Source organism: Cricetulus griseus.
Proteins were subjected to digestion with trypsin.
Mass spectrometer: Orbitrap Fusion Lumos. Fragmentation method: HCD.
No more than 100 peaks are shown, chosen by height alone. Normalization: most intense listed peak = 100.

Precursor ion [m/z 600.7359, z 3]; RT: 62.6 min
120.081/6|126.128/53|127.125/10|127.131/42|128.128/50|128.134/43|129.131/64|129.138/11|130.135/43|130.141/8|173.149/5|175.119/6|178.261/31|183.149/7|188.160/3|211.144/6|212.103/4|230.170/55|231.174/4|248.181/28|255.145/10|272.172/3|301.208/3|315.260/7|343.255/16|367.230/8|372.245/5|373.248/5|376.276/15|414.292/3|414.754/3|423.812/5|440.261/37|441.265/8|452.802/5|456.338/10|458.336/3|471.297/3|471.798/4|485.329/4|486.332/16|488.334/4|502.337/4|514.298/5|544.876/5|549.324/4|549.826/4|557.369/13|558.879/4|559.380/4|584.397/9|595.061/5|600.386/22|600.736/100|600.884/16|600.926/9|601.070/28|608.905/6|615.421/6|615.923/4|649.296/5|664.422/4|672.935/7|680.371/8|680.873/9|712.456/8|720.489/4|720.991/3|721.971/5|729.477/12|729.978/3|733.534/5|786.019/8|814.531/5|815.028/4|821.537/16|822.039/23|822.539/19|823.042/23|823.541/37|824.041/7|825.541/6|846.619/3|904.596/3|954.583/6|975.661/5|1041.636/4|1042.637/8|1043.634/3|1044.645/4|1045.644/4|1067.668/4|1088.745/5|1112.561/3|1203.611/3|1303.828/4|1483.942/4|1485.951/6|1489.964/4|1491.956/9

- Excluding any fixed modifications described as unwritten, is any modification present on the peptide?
  Yes. To report: a TMT 6/10/11-plex tag on the N-terminus, a TMT 6/10/11-plex tag on K8 and a TMT 6/10/11-plex tag on K9.

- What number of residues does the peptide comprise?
  Residues: 9.

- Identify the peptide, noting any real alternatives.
  [+229.1629]-LLQQLEIK[+229.1629]K[+229.1629]
Confidence in the match: 0.99

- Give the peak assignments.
  126.128 -> tag reporter; 127.125 -> tag reporter; 127.131 -> tag reporter; 128.128 -> tag reporter; 128.134 -> tag reporter; 129.131 -> tag reporter; 129.138 -> tag reporter; 130.135 -> tag reporter; 130.141 -> tag reporter; 230.170 -> whole tag; 231.174 -> whole tag+i; 315.260 -> a1; 343.255 -> b1; 376.276 -> y1; 423.812 -> y3(2+); 456.338 -> b2; 488.334 -> y4(2+); 544.876 -> y5(2+); 584.397 -> b3; 595.061 -> prec-17(3+); 600.736 -> prec(3+); 601.070 -> prec(3+)+i; 608.905 -> y6(2+); 664.422 -> y7-17(2+); 672.935 -> y7(2+); 712.456 -> b4; 729.477 -> y8(2+); 729.978 -> y8(2+)+i; 733.534 -> y2; 825.541 -> b5; 846.619 -> y3; 954.583 -> b6; 975.661 -> y4; 1067.668 -> b7; 1088.745 -> y5